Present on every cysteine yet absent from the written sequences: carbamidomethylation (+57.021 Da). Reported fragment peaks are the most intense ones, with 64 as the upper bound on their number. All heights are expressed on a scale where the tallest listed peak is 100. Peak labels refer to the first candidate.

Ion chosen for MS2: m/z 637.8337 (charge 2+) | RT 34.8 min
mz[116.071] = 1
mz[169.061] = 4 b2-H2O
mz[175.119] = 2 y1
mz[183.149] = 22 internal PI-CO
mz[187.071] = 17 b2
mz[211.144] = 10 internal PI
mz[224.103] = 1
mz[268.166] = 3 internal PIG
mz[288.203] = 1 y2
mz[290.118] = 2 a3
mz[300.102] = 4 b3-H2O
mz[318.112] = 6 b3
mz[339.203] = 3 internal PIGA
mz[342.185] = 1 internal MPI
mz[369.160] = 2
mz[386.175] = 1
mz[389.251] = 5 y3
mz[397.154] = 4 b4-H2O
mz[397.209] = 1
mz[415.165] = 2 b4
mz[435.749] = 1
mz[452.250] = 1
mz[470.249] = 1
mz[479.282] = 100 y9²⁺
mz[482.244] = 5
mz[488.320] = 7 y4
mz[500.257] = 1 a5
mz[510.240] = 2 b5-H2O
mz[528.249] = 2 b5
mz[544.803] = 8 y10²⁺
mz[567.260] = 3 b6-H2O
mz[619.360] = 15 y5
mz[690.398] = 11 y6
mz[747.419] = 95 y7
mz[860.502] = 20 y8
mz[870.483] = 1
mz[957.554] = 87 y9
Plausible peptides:
1. EGMPIGAMVTLR (confidence 99%)
PTMs: none
Monoisotopic mass: 1273.6523 Da
Precursor mass error: +0.5 ppm
Intensity explained: 96%
Source protein: Large ribosomal subunit protein uL5 (rplE, A0A0D8FXN9)
Residues: 88-99

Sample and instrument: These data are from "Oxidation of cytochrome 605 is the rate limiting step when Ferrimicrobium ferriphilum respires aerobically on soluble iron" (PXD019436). The origin of the sample is Ferrimicrobium acidiphilum DSM 19497. Sample details: strain: DSM 19497; material: cells. The peptides come from proteins digested with trypsin. MS/MS on Orbitrap Fusion, fragmentation by HCD.